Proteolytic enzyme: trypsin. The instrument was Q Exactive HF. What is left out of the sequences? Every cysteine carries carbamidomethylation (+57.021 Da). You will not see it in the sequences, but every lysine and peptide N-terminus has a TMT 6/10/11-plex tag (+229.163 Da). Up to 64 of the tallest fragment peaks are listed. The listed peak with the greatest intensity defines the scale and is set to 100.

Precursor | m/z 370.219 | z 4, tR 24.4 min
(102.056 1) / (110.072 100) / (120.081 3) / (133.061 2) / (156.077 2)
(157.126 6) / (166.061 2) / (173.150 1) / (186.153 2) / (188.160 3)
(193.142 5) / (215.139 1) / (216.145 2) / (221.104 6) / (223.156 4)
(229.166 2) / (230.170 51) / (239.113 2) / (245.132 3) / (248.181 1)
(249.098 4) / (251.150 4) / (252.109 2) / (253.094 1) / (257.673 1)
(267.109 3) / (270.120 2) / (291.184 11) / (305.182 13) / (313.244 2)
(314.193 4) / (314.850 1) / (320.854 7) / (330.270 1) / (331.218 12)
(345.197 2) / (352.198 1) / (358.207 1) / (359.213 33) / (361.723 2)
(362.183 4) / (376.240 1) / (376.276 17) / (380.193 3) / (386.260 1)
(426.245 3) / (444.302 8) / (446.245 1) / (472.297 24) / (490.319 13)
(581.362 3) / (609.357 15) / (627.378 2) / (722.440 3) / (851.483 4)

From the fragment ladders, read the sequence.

The precursor has m/z 370.219 and charge 4+, which gives a neutral mass of 1476.847 Da.

y-ion ladder, read starting at the C-terminus, from H2O plus a proton (19.018):
y1 376.276: +357.258 = K(+229.16)
y2 490.319: +114.043 = N
y3 627.378: +137.059 = H
What remains between the final y ion and the whole peptide (MH+)? 850.48 = a gap of unknown composition

b ions read from the N-terminal end; the starting point is a proton (1.007):
b1 359.213: +358.206 = E with the terminal +229.16
b2 472.297: +113.084 = L/I
b3 609.357: +137.060 = H
b4 722.440: +113.083 = L/I
b5 851.483: +129.043 = E
From the final b ion to the full peptide (MH+, water subtracted): 608.36 = a gap of unknown composition

Sequence matched: EIHLEHNK (theoretical mass 1476.845 Da). These steps cannot tell L from I.

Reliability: 99%
Assigned peaks:
102.056 → E immonium
110.072 → H immonium
223.156 → internal IH-28
230.170 → whole tag
239.113 → internal EH-28
249.098 → internal EH-18
251.150 → internal IH
252.109 → internal HN
267.109 → internal EH
305.182 → b3^2
314.193 → y3^2
331.218 → a1
359.213 → b1
361.723 → b4^2
362.183 → internal HLE-18
376.276 → y1
380.193 → internal HLE
426.245 → b5^2
444.302 → a2
472.297 → b2
490.319 → y2
581.362 → a3
609.357 → b3
627.378 → y3
722.440 → b4
851.483 → b5